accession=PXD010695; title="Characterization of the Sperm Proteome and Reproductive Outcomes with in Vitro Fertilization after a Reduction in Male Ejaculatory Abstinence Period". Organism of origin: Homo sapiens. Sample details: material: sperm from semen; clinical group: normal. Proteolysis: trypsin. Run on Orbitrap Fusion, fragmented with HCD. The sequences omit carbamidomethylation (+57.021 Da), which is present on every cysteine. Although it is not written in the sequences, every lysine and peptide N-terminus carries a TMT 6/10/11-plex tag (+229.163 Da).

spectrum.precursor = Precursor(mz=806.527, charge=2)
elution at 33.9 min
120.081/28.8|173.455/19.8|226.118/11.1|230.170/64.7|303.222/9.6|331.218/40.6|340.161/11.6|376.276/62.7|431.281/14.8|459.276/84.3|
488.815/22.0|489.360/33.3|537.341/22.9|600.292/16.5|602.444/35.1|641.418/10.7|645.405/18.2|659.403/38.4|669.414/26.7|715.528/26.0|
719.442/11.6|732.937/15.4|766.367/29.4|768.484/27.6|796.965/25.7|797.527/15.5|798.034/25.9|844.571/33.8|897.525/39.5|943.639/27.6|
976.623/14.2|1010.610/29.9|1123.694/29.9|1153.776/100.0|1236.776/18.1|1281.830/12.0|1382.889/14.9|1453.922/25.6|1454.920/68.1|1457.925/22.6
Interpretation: TQPIVEILLK (very high, 99%)
Chemical formula: C70[13C]8H136N14[15N]2O19
Calculated monoisotopic mass: 1611.0377 Da
Explained intensity: 66%
Bonds covered: 8 of 9
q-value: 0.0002
Protein: Calcium-binding protein 39-like (CAB39L, Q9H9S4)
Position in protein: 287-296
Taxon: Homo sapiens
Measured neutral mass: 1611.039 Da
Residues whose order the peaks leave open: P3-I4
Annotated peaks:
226.118 internal QP
230.170 whole tag
303.222 a1
331.218 b1
376.276 y1
431.281 a2
459.276 b2
489.360 y2
602.444 y3
641.418 y9(2+)
669.414 b4
715.528 y4
768.484 b5
797.527 p-18(2+)
798.034 p-18(2+)+i
844.571 y5
897.525 b6
943.639 y6
1010.610 b7
1123.694 b8
1153.776 y8
1236.776 b9
1281.830 y9